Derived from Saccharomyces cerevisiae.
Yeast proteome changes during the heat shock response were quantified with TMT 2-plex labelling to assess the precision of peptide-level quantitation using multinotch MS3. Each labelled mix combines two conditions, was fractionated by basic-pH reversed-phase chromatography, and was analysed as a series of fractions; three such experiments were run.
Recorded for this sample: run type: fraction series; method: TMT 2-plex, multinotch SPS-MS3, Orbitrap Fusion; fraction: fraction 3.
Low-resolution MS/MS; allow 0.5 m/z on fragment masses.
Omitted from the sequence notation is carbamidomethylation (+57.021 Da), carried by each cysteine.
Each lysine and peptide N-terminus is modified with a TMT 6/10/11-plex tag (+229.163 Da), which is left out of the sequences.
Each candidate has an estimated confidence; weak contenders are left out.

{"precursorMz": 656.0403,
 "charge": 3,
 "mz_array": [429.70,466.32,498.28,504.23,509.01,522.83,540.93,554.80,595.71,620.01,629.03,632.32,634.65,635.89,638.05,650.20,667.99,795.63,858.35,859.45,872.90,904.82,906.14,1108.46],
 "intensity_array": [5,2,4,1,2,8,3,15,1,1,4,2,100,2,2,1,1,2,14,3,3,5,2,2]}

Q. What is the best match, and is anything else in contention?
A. M[Oxidation]KCTIPEQQK
Conf.: near certain, 99%

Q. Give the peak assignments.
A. 429.70 y5 2+, 498.28 b4 2+, 554.80 b5 2+, 632.32 y3, 858.35 y5, 859.45 y5 13C

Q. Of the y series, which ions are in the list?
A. y3 and y5.

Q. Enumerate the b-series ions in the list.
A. b4 and b5.

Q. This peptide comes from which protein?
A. Probable quinone oxidoreductase (ZTA1, P38230), residues 1 to 10.